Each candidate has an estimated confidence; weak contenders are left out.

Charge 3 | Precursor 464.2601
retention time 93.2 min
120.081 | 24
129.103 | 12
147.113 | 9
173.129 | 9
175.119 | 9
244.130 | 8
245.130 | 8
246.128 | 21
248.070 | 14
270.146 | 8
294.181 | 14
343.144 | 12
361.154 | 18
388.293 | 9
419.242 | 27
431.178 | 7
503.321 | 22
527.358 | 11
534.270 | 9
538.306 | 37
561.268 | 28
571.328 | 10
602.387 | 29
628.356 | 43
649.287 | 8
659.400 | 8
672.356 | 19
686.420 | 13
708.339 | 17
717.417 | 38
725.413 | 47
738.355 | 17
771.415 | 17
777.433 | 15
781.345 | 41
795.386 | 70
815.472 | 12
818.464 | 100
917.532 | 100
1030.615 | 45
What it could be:
  LSC(+57.02)IVTDVDKLK (prob. 99%)
Elemental formula: C60H107N15O20S; Share of listed intensity explained: 45%; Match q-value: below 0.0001; Protein's organism: Toxoplasma gondii; Residues whose order the peaks leave open: L1-C3, K10-L11
Fragment matches:
m/z 129.10: y1-H2O
m/z 147.11: y1
m/z 173.13: a2
m/z 244.13: internal DK
m/z 248.07: internal SC(+57.02)
m/z 343.14: b3-H2O
m/z 361.15: b3
m/z 388.29: y3
m/z 431.18: internal TDVD
m/z 503.32: y4
m/z 602.39: y5
m/z 717.42: y6
m/z 818.46: y7
m/z 917.53: y8
m/z 1030.62: y9

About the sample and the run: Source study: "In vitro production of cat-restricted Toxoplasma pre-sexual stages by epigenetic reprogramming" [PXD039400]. Species listed for the study: Homo sapiens and Toxoplasma gondii RH. The protease here was trypsin. Instrument: Q Exactive HF.